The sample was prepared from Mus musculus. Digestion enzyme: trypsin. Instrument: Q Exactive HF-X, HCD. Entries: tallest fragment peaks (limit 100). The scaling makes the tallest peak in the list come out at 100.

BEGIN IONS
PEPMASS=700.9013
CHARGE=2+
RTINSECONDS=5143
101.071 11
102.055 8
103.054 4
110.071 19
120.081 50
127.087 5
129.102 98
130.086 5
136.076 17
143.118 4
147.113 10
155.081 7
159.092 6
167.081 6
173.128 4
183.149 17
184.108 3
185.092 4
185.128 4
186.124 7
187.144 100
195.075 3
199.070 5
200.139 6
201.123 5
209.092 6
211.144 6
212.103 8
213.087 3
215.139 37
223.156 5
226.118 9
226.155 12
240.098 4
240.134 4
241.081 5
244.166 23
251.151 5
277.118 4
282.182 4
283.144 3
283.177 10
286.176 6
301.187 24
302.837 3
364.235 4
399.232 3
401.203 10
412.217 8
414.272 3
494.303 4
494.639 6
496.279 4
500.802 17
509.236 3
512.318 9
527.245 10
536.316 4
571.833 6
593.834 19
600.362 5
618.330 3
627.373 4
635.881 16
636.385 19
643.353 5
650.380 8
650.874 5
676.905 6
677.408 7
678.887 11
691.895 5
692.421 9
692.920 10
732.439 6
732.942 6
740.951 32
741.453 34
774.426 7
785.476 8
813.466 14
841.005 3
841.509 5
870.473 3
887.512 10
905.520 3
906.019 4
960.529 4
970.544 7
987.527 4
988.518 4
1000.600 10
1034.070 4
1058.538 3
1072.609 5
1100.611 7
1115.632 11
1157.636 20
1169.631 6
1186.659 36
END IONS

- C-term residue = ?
  That is lysine (K).

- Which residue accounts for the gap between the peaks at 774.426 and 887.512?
  The peaks are 113.086 apart, matching leucine or isoleucine (L/I) with residue mass 113.084.

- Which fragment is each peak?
  147.11  y1 +K
244.17  y2 +P
301.19  y3 +G
414.27  y4 +L
618.33  y6 +TC
774.43  y7 +R
887.51  y8 +I
1000.60  y9 +I
500.80  y9++
1115.63  y10 +D
1186.66  y11 +A
593.83  y11++
650.38  y12++ +I
215.14  b2 +TI
286.18  b3 +A
401.20  b4 +D
627.37  b6 +II
987.53  b9 +RTC
1100.61  b10 +L
1157.64  b11 +G
129.10  y1-H2O
130.09  y1-NH3
226.16  y2-H2O
283.18  y3-H2O
1169.63  y11-NH3
496.28  b5-H2O
187.14  a2
691.90  prec-H2O++

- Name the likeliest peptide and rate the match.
  1. TIADIIRTCLGPK | near certain

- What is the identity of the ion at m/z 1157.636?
  The peak at m/z 1157.636 comes from b11, that is, the first 11 residues (TIADIIRTCLG), charge 1+.

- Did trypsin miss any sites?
  The chain stayed uncut after R7, which makes 1.

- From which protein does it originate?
  T-complex protein 1 subunit gamma (Cct3, P80318), residues 32 to 44 (other genes whose proteins hold it: 1).

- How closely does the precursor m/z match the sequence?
  The deviation from the calculated m/z of 700.9001 is +1.7 ppm.